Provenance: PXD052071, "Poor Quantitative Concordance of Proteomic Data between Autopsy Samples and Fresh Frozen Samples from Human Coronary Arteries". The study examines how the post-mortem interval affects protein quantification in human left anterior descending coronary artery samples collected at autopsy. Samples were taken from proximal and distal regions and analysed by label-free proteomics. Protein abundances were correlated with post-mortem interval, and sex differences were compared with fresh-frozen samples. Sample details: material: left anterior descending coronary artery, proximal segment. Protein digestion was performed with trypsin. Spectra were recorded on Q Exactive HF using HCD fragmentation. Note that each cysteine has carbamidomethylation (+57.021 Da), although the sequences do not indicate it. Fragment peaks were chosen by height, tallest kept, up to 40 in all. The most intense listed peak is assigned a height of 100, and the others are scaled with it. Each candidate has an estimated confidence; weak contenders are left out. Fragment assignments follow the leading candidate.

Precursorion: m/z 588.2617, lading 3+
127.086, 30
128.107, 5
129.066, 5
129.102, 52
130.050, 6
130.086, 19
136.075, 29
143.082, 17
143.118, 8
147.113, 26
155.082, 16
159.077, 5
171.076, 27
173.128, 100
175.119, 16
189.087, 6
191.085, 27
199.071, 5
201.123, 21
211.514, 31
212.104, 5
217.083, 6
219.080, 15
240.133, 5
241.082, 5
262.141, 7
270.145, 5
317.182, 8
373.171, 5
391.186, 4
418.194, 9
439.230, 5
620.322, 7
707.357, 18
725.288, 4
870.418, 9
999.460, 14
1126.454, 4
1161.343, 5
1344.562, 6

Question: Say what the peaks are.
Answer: y1 147.113, y2 262.141, y3 391.186, y5 620.322, y6 707.357, y7 870.418, y8 999.460, b2 201.123, y1-H2O 129.102, y1-NH3 130.086, y3-H2O 373.171, a2 173.128, internal AS 159.077, internal ST-H2O 171.076, internal ST 189.087, internal M[Oxidation]A-CO 191.085, internal SE-H2O 199.071, internal SE 217.083, internal M[Oxidation]A 219.080, internal STK 317.182, imm. Y 136.075

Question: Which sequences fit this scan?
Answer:
* SLM[Oxidation]ASEEEYSTKEDK - 99%

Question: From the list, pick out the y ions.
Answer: y1, y2, y3, y5, y6, y7 and y8.

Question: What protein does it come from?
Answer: Isoform 2 of Tropomyosin beta chain (TPM2, P07951-2), residues 206 to 220; number of other genes with the same peptide: 1.